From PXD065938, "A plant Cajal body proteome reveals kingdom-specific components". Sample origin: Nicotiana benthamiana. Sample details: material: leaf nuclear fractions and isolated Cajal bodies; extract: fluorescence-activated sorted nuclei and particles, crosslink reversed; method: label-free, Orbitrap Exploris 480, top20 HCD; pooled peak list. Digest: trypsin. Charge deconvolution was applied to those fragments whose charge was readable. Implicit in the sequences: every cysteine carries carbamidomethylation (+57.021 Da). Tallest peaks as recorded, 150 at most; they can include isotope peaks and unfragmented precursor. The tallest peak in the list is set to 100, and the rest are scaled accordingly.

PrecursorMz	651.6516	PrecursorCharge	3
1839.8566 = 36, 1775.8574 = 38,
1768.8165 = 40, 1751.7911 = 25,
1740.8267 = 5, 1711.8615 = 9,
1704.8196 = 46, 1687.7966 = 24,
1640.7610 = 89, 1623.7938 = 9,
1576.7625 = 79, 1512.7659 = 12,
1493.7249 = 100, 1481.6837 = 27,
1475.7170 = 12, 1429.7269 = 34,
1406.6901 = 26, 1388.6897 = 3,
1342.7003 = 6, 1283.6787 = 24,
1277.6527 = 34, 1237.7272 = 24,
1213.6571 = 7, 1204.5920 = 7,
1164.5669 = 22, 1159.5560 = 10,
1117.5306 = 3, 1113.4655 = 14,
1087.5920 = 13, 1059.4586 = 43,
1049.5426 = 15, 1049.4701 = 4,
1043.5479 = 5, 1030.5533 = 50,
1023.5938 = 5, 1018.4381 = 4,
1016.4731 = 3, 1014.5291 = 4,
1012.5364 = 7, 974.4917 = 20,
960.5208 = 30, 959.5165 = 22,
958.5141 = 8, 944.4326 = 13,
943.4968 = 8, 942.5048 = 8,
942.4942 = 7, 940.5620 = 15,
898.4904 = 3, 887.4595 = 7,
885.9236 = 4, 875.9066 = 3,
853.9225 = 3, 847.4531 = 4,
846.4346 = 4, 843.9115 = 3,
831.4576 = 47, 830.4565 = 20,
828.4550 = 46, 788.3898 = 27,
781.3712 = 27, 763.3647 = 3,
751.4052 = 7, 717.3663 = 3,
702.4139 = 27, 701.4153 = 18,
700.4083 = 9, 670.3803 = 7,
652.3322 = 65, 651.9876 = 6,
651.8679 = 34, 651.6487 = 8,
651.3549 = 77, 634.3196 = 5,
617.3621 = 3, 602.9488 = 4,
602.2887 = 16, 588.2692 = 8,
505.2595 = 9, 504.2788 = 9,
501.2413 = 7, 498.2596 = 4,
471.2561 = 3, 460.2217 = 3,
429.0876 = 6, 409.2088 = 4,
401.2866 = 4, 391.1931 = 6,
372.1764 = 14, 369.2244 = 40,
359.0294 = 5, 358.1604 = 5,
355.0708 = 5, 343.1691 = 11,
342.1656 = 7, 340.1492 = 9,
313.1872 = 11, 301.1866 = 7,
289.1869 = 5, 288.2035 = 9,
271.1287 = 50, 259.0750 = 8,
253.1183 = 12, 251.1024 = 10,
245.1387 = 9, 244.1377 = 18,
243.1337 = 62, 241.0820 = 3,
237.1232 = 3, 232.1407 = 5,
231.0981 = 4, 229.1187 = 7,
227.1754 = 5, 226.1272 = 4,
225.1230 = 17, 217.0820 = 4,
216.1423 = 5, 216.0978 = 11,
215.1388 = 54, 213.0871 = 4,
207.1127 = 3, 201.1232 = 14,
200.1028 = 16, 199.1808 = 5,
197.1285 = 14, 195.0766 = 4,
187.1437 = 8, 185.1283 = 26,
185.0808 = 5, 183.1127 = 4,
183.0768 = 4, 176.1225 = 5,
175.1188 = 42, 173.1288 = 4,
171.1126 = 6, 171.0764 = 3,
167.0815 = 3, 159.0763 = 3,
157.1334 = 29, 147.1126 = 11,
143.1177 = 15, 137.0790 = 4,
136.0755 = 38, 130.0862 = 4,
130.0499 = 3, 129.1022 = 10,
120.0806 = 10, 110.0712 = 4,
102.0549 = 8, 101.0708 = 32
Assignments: 175.1188 is y1, 391.1931 is y3, 504.2788 is y4, 617.3621 is y5, 1049.5426 is y8, 1164.5669 is y9, 1277.6527 is y10, 1406.6901 is y11, 1493.7249 is y12, 1640.7610 is y13, 1768.8165 is y14, 1839.8566 is y15, 185.1283 is b2, 313.1872 is b3, 460.2217 is b4, 1213.6571 is y10-CH4SO, 1342.7003 is y11-CH4SO, 1388.6897 is y11-H2O, 1429.7269 is y12-CH4SO, 1475.7170 is y12-H2O, 1576.7625 is y13-CH4SO, 1704.8196 is y14-CH4SO, 1751.7911 is y14-NH3, 875.9066 is y14-H2O^2+, 1775.8574 is y15-CH4SO, 157.1334 is a2, 651.6487 is parent^3+, 340.1492 is int(ELD-H2O), 358.1604 is int(ELD), 101.0708 is Imm-Q, 102.0549 is Imm-E, 176.1225 is y1 isotope, 651.9876 is parent^3+ isotope
Top hit: LAQM[Oxidation]SELDREM[Oxidation]ILTDR
P(correct): 0.99
Elemental formula: C79H137N23O30S2 | Monoisotopic mass: 1951.9343 Da | Precursor mass error: -0.7 ppm | Explained intensity: 35% | Cleavages seen: 12 of 15 | Residues the ladder does not order: R9-M11, T14-D15